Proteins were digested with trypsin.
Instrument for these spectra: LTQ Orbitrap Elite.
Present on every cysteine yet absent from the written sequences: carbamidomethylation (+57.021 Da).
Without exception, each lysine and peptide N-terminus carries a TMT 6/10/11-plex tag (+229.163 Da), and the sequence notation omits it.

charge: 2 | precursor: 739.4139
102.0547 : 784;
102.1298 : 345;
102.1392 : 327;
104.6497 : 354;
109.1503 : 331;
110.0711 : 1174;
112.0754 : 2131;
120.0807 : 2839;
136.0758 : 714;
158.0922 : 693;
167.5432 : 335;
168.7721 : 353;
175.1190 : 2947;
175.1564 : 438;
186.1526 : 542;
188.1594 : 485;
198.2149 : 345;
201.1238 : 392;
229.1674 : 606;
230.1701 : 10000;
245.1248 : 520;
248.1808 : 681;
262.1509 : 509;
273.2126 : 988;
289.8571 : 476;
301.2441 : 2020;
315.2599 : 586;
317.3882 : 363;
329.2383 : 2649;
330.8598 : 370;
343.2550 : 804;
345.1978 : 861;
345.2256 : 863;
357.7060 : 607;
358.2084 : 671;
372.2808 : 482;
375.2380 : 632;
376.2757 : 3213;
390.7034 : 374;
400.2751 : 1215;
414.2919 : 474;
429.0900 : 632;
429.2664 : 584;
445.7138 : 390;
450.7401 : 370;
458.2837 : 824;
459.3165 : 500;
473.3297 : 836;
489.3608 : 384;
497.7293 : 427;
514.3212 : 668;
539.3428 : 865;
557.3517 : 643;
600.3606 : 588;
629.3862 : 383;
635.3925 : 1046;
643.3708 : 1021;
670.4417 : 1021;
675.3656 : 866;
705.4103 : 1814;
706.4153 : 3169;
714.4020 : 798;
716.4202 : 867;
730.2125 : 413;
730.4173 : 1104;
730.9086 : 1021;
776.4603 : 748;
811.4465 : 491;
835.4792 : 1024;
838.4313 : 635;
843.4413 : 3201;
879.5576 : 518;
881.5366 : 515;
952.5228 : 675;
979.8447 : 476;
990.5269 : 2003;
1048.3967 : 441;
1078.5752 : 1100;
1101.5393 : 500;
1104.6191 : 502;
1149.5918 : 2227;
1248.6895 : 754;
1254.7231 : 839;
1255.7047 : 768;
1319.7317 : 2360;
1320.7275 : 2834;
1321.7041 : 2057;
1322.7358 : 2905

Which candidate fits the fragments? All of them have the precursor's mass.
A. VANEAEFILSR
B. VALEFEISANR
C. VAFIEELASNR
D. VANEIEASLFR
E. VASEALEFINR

Select A (VANEAEFILSR). Ion matches (b and y): 13 for A, 4 for B, 4 for C, 7 for D and 4 for E.

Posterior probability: 99%
Ions assigned:
cleaved tag	230.1701
b(6)	843.4413
y(1)	175.1190
imm F	120.0807
b(1)	329.2383
y(10)	1149.5918
a(1)	301.2441
b(7)	990.5269
b(2)	400.2751
parent-H2O²⁺	730.4173
y(5)	635.3925
y(7)	835.4792
parent-NH3²⁺	730.9086
b(4)	643.3708
b(5)	714.4020
imm E	102.0547
y(1)-NH3	158.0922
y(3)-NH3	358.2084
b(3)	514.3212
y(3)	375.2380
y(2)-NH3	245.1248
y(2)	262.1509
a(2)	372.2808